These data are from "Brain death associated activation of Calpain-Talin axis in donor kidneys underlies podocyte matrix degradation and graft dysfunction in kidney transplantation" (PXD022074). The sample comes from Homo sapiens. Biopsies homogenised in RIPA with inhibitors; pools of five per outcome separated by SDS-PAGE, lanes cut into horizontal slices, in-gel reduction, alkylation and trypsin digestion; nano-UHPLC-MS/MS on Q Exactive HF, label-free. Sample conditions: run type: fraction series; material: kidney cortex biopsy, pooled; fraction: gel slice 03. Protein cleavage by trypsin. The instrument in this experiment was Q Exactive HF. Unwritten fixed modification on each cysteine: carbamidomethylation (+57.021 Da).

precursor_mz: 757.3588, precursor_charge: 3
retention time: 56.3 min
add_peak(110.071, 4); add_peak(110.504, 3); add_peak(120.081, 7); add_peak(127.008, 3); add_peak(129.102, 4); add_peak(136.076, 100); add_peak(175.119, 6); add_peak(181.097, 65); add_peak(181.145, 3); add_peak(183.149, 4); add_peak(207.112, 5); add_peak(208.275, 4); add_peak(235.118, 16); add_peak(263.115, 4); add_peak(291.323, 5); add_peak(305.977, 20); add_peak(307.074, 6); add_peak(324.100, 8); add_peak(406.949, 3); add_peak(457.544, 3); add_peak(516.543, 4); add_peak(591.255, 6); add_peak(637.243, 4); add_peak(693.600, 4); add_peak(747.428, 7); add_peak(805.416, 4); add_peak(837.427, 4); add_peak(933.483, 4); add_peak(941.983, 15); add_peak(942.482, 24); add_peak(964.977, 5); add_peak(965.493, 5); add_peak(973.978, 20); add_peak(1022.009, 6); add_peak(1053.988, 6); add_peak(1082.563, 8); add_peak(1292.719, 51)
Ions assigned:
175.119	y1 +R
747.428	y7
1082.563	y10 +TSF
1292.719	y12 +PI
837.427	y15^2+ +M(ox)PH
973.978	y18^2+ +GTD
1053.988	y19^2+ +C
324.100	b2 +YC
941.983	y18-CH4SO^2+
964.977	y18-H2O^2+
235.118	PH internal
110.071	Imm-H
120.081	Imm-F
136.076	Imm-Y
942.482	y18-CH4SO^2+ M+1
Proposed peptide: YCGTDM(ox)PHPITSFSSALTLR [90%]
Formula: C98H152N26O32S2
Error: +1.7 ppm
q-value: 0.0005
Protein: Cubilin (CUBN, O60494)
Residues: 1696-1715
Taxon: Homo sapiens
Neutral mass: 2269.055 Da